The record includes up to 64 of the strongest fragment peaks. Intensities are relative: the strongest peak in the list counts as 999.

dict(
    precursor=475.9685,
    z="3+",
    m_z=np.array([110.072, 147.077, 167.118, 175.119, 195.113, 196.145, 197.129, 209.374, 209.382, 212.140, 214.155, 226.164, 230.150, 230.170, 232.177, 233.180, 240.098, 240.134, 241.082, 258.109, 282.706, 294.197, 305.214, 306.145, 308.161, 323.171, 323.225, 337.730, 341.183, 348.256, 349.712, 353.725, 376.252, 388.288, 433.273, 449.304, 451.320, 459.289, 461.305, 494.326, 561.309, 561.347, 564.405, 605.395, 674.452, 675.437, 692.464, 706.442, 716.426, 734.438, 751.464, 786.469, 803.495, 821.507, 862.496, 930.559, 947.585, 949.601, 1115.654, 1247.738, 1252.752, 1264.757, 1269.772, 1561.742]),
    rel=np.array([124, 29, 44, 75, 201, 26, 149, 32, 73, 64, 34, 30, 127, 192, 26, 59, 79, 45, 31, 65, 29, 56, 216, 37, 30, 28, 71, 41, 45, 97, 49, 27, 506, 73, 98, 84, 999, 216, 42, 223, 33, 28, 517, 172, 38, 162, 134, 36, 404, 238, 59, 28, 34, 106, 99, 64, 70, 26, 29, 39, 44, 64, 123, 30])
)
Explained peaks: y1 (451.320); y1++ (226.164); y2 (564.405); y2++ (282.706); y3 (692.464); y4 (821.507); b3 (605.395); b4 (734.438); b5 (862.496); y3-H2O (674.452); y3-NH3 (675.437); y4-H2O (803.495); b3-H2O++ (294.197); b4-H2O (716.426); a4 (706.442); EQ-H2O internal (240.098); EQ internal (258.109); intact tag (305.214)
Proposed peptides:
1) ATK[TMTpro]EQLK[TMTpro] 90%
Modified residues: a TMTpro tag on K3 and a TMTpro tag on K7; Elemental formula: C51[13C]14H114N12[15N]4O18; Precursor error: -0.8 ppm; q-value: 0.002; Species: Homo sapiens

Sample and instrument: Sample source (organism): Homo sapiens. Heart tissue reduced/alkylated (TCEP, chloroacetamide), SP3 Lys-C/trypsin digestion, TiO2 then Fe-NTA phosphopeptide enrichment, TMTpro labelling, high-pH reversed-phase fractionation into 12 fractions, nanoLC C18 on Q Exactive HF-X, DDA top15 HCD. Cleaved with trypsin. The instrument used was Q Exactive HF-X. Fragment peaks have been charge-reduced to 1+ wherever their charge could be determined.